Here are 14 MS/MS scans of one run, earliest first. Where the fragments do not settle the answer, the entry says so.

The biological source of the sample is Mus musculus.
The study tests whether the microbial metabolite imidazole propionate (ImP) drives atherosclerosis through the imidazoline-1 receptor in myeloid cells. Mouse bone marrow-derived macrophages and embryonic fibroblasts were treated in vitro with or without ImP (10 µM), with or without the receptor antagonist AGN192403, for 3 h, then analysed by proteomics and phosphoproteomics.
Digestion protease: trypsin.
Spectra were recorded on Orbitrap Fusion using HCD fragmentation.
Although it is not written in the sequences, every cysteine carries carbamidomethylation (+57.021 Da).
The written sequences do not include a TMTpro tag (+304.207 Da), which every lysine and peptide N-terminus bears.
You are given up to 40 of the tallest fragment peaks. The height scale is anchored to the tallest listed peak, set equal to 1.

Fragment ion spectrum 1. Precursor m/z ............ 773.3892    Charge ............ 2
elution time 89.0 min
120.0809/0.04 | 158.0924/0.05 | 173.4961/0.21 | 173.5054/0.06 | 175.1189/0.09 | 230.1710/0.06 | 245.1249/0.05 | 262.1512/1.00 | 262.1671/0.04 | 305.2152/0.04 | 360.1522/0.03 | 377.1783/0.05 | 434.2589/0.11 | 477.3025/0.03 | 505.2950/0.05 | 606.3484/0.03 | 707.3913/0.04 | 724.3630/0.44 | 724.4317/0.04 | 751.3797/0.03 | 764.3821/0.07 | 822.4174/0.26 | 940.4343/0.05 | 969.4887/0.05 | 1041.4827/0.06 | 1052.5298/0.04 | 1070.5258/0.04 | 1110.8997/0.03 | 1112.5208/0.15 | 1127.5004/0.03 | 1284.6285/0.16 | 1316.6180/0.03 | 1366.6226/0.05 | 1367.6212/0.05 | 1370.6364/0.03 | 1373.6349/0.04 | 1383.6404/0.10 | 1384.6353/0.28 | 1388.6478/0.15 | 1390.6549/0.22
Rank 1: EATTDFTVDSR
Confidence in the match: 90%
Other contenders: none found
Error: -0.3 ppm
Matched intensity: 67%
Order taken from the database: none
Peak identities: F immonium at 120.0809, y1-NH3 at 158.0924, y1 at 175.1189, y2-NH3 at 245.1249, y2 at 262.1512, intact tag at 305.2152, y3-NH3 at 360.1522, y3 at 377.1783, b1 at 434.2589, a2 at 477.3025, b2 at 505.2950, b3 at 606.3484, b4 at 707.3913, y6 at 724.3630, precursor-H2O++ at 764.3821, b5 at 822.4174, y8 at 940.4343, b6 at 969.4887, y9 at 1041.4827, b7-H2O at 1052.5298, b7 at 1070.5258, y10 at 1112.5208, b9 at 1284.6285

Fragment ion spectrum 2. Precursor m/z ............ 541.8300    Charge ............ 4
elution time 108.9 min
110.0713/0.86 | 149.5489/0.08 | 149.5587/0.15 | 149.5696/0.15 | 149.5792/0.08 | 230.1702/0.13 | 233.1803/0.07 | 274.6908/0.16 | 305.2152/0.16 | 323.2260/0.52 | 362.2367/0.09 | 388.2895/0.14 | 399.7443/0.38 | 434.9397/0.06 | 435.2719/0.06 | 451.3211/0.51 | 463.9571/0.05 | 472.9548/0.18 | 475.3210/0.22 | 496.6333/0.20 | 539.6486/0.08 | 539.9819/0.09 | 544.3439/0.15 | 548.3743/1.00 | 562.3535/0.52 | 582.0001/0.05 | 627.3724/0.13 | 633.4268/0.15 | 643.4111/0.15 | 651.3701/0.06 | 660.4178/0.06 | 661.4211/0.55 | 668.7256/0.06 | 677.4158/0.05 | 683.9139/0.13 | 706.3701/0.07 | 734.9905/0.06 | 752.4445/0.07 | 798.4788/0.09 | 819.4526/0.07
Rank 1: GLVSHLFPHRHQK
Confidence in the match: 70%
Other contenders: none found
Peak identities: H immonium at 110.0713, intact tag at 305.2152, b1 at 362.2367, b5++ at 399.7443, y1 at 451.3211, b2 at 475.3210, y2-NH3 at 562.3535, a4 at 633.4268, b4-H2O at 643.4111, b4 at 661.4211, b5 at 798.4788

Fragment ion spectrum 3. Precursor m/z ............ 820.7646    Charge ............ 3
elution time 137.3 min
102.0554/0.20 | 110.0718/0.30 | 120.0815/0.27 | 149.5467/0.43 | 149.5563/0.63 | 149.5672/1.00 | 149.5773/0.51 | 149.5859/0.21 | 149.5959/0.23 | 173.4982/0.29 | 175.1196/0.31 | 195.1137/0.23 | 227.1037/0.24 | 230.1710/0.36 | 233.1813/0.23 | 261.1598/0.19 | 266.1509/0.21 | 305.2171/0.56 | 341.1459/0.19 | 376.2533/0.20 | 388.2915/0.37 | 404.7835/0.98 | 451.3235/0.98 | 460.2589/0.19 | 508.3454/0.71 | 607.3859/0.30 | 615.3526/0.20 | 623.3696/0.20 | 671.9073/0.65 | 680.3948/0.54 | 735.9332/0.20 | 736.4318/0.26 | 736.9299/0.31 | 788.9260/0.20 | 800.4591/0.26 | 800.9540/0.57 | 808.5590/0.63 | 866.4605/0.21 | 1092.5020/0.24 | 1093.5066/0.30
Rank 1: none found

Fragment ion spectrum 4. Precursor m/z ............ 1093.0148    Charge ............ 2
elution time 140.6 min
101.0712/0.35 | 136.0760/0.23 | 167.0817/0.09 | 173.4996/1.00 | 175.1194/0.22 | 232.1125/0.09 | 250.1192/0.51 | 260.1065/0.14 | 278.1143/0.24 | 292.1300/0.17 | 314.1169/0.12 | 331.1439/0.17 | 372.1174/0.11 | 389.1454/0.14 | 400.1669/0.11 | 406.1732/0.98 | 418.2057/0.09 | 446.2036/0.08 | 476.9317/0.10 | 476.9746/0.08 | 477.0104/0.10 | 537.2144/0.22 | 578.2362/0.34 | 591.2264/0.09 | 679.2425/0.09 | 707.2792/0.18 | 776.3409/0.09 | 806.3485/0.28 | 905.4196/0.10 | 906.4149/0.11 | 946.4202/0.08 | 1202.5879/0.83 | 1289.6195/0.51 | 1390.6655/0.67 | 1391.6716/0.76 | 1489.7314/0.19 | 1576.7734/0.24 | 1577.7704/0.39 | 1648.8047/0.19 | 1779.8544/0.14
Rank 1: no peptide assigned

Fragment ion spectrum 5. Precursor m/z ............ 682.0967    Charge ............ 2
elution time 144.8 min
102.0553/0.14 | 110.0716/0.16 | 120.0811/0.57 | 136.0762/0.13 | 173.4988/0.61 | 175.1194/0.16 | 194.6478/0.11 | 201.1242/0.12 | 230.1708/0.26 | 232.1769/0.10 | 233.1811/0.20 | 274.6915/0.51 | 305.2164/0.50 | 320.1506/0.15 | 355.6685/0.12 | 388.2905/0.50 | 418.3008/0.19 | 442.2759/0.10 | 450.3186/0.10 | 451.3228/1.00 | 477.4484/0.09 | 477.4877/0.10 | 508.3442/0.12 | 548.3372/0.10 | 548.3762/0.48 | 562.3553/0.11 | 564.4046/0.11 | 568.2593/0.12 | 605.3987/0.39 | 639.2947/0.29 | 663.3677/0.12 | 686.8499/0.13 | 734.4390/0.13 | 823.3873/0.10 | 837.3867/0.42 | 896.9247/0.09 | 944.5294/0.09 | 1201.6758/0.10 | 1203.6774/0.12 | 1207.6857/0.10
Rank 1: unidentified

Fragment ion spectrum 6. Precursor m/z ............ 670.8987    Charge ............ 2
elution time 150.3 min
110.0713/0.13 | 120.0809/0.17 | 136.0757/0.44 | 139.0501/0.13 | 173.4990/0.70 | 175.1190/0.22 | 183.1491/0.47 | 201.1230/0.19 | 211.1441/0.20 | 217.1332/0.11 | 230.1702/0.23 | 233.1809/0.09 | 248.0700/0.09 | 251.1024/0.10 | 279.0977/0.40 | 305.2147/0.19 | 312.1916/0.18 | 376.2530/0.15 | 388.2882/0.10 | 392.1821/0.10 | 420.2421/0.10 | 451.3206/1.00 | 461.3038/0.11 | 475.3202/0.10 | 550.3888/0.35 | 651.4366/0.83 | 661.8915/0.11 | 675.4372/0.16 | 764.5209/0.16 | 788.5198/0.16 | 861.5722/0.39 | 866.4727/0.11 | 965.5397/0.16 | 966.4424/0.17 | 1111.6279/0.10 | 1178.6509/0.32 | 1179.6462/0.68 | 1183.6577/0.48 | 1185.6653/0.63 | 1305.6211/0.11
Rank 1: AVLPASPEPR
Confidence in the match: 45%
Other contenders: none found
Peak identities: y1 at 175.1190, intact tag at 305.2147, b1 at 376.2530, b2 at 475.3202, precursor-H2O++ at 661.8915, y8 at 866.4727, y9 at 965.5397

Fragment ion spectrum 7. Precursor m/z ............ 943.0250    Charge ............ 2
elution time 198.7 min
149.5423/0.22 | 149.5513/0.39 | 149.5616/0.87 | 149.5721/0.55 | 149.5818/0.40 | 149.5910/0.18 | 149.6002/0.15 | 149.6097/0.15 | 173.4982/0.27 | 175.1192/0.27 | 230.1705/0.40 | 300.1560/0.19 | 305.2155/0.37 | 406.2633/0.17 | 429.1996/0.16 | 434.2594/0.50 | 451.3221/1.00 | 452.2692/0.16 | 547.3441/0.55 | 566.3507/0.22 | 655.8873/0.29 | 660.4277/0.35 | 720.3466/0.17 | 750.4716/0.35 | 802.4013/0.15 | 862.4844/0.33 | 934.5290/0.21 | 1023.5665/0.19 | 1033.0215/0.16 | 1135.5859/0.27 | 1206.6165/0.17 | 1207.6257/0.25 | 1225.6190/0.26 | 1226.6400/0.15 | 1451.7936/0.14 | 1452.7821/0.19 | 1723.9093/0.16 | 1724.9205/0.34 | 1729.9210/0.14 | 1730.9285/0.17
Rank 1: no reliable match

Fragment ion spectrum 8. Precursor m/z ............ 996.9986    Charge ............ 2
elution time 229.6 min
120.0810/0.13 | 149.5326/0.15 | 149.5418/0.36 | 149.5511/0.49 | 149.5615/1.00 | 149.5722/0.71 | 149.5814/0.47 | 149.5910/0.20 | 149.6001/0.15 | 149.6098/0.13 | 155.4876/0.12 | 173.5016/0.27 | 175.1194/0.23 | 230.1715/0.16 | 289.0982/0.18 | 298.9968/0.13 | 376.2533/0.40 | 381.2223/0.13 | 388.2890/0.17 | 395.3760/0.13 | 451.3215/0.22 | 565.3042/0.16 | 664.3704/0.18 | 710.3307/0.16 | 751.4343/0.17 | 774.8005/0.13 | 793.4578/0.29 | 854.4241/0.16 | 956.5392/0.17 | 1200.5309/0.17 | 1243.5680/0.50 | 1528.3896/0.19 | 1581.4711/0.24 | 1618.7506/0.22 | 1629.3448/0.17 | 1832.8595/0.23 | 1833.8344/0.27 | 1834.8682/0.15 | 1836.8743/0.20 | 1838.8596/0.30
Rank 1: AFLDCCEYITQLR
Confidence in the match: 65%
Other contenders: none found
Peak identities: F immonium at 120.0810, y1 at 175.1194, b1 at 376.2533, b4 at 751.4343, y6 at 793.4578, b7 at 1200.5309

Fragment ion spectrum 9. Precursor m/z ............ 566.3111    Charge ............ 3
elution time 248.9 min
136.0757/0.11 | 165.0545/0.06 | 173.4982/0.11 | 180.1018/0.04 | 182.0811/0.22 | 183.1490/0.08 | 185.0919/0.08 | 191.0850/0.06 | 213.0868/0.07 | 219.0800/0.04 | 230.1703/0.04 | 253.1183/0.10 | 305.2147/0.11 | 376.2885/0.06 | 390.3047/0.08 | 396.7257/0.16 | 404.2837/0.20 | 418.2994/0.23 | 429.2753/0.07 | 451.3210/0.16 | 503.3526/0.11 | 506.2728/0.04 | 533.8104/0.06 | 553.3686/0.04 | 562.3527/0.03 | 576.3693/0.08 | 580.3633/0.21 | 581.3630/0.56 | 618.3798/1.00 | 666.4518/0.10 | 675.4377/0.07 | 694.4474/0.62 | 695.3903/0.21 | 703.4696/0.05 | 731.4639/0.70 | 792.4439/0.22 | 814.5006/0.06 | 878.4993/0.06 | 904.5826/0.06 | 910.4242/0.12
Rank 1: no peptide assigned

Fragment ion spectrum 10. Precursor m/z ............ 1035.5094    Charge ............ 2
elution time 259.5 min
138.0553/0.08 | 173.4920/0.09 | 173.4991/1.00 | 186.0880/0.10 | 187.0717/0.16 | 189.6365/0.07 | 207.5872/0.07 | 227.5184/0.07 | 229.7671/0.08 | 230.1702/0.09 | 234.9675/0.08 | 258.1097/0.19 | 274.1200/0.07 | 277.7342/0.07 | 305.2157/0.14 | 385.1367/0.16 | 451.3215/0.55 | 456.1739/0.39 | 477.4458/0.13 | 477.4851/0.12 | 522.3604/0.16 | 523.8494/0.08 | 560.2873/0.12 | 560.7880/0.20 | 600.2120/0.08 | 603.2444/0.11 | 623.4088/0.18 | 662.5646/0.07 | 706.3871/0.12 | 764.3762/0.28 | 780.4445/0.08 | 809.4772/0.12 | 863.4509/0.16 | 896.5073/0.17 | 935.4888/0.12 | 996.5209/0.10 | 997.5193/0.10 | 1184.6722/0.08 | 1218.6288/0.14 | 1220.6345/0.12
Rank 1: no reliable match

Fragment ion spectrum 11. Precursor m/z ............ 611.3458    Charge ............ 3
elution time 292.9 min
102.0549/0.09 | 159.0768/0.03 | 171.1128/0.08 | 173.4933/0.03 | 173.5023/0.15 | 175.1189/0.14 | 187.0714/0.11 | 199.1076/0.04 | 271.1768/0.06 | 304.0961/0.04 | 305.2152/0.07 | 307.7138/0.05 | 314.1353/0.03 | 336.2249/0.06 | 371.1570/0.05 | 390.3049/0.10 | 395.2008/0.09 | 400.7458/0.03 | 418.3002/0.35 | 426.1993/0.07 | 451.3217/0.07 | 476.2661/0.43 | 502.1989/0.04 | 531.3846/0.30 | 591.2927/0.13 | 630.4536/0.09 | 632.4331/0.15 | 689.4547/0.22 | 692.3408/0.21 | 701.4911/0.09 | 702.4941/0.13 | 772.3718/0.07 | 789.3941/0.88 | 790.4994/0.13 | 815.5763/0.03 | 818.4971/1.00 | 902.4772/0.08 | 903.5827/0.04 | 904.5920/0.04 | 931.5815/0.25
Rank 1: unknown
Some peaks fit a peptide that may have been co-isolated: LLTGELLPTDGMIR [z=3] - y1 at 175.1189, y4 at 476.2661, b2 at 531.3846, y5 at 591.2927, b3 at 632.4331, b4 at 689.4547, y6 at 692.3408, y7 at 789.3941, b5 at 818.4971, y8 at 902.4772, b6 at 931.5815

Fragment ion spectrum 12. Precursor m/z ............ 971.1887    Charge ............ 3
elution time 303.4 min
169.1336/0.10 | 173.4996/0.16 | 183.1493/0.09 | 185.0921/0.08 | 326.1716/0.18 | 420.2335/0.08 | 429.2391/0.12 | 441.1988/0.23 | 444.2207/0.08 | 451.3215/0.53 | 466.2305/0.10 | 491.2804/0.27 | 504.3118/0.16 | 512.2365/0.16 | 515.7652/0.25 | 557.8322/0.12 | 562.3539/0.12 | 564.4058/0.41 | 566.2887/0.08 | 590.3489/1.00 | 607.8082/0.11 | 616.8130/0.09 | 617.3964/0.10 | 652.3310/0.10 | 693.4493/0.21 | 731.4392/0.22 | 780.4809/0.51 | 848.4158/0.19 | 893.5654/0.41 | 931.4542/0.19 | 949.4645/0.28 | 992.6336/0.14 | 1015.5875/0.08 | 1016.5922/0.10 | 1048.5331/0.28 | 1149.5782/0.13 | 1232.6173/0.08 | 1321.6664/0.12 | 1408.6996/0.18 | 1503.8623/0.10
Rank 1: no reliable match

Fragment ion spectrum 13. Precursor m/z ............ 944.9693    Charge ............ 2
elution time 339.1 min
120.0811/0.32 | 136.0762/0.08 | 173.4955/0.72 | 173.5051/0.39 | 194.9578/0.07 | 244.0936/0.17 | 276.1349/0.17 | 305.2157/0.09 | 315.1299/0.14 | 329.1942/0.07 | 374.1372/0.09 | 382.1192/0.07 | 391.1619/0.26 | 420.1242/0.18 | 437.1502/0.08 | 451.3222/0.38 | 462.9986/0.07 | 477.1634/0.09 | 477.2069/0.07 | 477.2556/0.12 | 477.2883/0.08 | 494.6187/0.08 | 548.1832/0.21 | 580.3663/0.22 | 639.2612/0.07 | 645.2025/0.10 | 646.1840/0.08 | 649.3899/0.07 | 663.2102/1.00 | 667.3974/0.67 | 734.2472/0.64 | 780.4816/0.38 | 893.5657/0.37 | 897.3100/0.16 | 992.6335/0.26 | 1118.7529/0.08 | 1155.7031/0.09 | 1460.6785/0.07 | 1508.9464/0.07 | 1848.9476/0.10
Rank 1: unidentified

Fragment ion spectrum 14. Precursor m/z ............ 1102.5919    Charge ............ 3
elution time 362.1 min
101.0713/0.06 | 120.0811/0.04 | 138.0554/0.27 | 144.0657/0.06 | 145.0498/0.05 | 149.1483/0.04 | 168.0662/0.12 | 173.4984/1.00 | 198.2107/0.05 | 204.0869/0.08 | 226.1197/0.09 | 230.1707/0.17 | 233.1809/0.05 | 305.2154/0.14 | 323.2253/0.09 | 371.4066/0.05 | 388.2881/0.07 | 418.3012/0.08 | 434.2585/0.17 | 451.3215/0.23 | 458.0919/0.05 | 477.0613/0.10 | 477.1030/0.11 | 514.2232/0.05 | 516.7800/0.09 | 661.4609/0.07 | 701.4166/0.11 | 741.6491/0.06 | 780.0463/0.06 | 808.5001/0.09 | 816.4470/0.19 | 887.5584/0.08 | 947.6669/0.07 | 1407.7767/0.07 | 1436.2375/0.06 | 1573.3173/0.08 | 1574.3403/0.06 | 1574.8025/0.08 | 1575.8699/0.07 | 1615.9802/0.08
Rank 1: no reliable match